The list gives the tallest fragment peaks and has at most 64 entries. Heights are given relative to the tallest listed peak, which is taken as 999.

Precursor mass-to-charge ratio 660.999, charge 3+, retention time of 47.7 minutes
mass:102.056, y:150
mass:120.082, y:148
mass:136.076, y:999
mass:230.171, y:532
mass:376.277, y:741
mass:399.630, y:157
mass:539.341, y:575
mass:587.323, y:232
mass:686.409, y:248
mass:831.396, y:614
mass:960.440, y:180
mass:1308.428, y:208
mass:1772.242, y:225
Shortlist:
1) (+229.16)-EVEEDEYTAFYK(+229.16), 0.99
Mods: a TMT 6/10/11-plex tag on the N-terminus and a TMT 6/10/11-plex tag on K12
Elemental formula: C85[13C]8H135N15[15N]2O30
Protein: Endoplasmin (hsp90b1, Q7T3L3)
Location: 349-360
Taxon: Danio rerio
Identified fragments: 102.06: imm(E) | 120.08: imm(F) | 136.08: imm(Y) | 230.17: cleaved tag | 376.28: y_1 | 539.34: y_2 | 587.32: b_3 | 686.41: y_3 | 831.40: b_5 | 960.44: b_6

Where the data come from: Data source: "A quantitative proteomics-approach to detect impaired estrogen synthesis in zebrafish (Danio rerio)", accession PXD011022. Taxon: Danio rerio. Digestion protease: trypsin. Data were collected on Q Exactive.